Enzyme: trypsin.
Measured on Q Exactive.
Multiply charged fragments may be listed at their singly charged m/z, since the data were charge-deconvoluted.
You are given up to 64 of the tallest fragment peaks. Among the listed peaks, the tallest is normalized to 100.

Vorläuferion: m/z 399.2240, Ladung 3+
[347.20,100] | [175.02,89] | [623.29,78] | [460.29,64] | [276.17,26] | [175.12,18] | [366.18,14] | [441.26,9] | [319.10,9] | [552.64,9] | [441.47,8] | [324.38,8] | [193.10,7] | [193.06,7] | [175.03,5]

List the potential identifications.
DLHWALLATR
Probability: 99%

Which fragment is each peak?
y1+ (175.12), y2+ (276.17), y3+ (347.20), b3+ (366.18), y4+ (460.29), b5+ (623.29)

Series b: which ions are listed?
b3 and b5.